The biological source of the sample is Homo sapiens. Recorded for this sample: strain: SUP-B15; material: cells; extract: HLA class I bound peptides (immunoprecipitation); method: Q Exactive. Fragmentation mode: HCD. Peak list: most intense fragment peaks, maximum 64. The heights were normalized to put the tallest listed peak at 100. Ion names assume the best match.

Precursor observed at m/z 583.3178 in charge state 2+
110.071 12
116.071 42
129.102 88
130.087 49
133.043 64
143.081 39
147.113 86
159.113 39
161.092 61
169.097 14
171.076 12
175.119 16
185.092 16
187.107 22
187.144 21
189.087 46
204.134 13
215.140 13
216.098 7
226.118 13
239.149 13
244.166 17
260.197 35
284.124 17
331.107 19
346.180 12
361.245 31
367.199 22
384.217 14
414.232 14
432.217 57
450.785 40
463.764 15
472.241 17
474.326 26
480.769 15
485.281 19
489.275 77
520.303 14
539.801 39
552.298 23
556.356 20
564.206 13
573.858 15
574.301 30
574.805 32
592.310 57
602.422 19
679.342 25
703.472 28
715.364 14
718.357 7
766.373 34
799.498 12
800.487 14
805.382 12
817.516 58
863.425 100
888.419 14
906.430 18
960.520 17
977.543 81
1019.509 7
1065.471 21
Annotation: 147.113 y1 +K; 260.197 y2 +L; 361.245 y3 +T; 474.326 y4 +L; 602.422 y5 +K; 703.472 y6 +T; 817.516 y7 +N; 977.543 y8 +C(cam); 489.275 y8++; 539.801 y9++ +T; 189.087 b2 +ST; 564.206 b5 +C(cam)NT; 805.382 b7 +KL; 906.430 b8 +T; 1019.509 b9 +L; 129.102 y1-H2O; 130.087 y1-NH3; 799.498 y7-H2O; 800.487 y7-NH3; 960.520 y8-NH3; 480.769 y8-NH3++; 171.076 b2-H2O; 331.107 b3-H2O; 888.419 b8-H2O; 161.092 a2; 574.301 precursor-H2O++; 574.805 precursor-NH3++; 187.144 LT-CO internal; 215.140 LT internal; 216.098 NT internal; 133.043 immonium C(cam)
Top candidate: STC(cam)NTKLTLK
Estimated probability: 0.99
Mods: carbamidomethylation on C3 | Chemical formula: C48H88N14O17S | Precursor mass error: +3.2 ppm | Bonds covered: 9 of 9 | From protein: LIM and senescent cell antigen-like-containing domain protein 1 (LIMS1, P48059) | Protein positions: 279-288 | Protein's organism: Homo sapiens
Likely co-fragmented peptide: VSDPSSPQYGK/2 at m/z 582.78, with 187.107 b2; 204.134 y2; 367.199 y3; 592.310 y5; 679.342 y6; 766.373 y7; 863.425 y8